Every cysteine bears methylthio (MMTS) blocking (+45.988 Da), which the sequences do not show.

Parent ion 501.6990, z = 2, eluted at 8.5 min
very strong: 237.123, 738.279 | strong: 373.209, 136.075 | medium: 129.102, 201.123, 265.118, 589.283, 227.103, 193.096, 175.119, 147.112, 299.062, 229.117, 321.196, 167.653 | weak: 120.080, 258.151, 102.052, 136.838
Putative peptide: TYCSEPEK (fairly high, 95%)
Mods: only the fixed ones; Protein match: Ceruloplasmin (CP, P00450); Species: Homo sapiens; Neutral mass: 1001.383 Da
Identified fragments: y1 = 147.11, y3 = 373.21, y5 = 589.28, y6 = 738.28, b2 = 265.12, y1-H2O = 129.10, a2 = 237.12, int(EP) = 227.10, imm. Y = 136.08

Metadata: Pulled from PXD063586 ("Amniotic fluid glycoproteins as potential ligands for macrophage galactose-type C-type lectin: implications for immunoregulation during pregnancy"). Species of origin: Homo sapiens. Recorded for this sample: material: amniotic fluid. Proteolytic enzyme: trypsin. Acquisition instrument: Orbitrap Exploris 480.